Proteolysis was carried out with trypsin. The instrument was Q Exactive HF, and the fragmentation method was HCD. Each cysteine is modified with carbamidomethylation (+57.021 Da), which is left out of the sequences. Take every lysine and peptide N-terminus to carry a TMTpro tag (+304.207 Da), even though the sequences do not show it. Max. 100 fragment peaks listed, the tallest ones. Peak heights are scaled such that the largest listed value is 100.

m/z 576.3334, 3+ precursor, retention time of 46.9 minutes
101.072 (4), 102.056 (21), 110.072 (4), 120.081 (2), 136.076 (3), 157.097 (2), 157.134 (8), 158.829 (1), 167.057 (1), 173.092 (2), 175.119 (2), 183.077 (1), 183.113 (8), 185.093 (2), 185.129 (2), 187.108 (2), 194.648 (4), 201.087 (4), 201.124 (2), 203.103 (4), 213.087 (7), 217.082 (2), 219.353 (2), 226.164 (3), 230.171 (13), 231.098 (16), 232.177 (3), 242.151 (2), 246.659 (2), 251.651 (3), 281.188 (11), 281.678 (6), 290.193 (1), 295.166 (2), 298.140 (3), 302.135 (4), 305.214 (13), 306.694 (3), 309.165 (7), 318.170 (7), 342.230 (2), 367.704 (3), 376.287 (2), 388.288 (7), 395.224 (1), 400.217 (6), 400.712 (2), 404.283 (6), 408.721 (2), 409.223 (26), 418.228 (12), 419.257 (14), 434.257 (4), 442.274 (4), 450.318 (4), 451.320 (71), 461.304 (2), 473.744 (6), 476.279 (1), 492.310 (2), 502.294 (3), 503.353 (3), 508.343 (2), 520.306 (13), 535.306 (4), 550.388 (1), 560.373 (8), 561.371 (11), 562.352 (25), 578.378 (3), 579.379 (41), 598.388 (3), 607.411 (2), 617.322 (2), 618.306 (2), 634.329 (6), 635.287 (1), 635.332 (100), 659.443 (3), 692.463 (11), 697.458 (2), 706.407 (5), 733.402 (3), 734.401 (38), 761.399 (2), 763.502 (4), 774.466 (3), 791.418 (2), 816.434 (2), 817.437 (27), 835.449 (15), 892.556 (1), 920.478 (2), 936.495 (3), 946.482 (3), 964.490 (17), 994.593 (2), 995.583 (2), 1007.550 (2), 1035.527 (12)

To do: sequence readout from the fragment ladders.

The neutral mass is 1725.978 Da for the 3+ precursor at m/z 576.3334.

y ions in order from the C-terminus, measured from water plus a proton (19.018):
y1 451.320: +432.302 = K(+304.21)
y2 579.379: +128.059 = Q
y3 692.463: +113.084 = L/I
y4 763.502: +71.039 = A
Between the last y ion and the whole peptide (MH+): 963.48 = an open gap

b series | from N-terminus | start H+ (1.007):
b1 419.257: +418.250 = N with the terminal +304.21
b2 520.306: +101.049 = T
b3 635.332: +115.026 = D
b4 734.401: +99.069 = V
b5 835.449: +101.048 = T
b6 964.490: +129.041 = E
b7 1035.527: +71.037 = A
Going from the last b ion to the whole peptide (MH+ minus water): 673.45 = an open gap

Matched to NTDVTEAIQK, 1725.976 Da calc. The steps do not tell L from I, so the letters chosen there are not shown by the ladders.

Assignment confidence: confident
Ions assigned:
immonium Q: 101.07
immonium E: 102.06
int. AI-CO: 157.13
int. EA-CO: 173.09
int. EA-H2O: 183.08
int. VT-H2O: 183.11
int. AI: 185.13
int. EA: 201.09
int. VT: 201.12
int. TE-CO: 203.10
int. TE-H2O: 213.09
int. TD: 217.08
y1(2+): 226.16
int. TE: 231.10
int. IQ: 242.15
y2-NH3(2+): 281.68
y2(2+): 290.19
int. TEA: 302.14
intact tag: 305.21
b1: 419.26
y1: 451.32
a2: 492.31
b2-H2O: 502.29
b2: 520.31
y2-H2O: 561.37
y2-NH3: 562.35
y2: 579.38
b3-H2O: 617.32
b3-NH3: 618.31
b3: 635.33
y3: 692.46
a4: 706.41
b4: 734.40
y4: 763.50
b5-H2O: 817.44
b5: 835.45
a6: 936.50
b6-H2O: 946.48
b6: 964.49
b7: 1035.53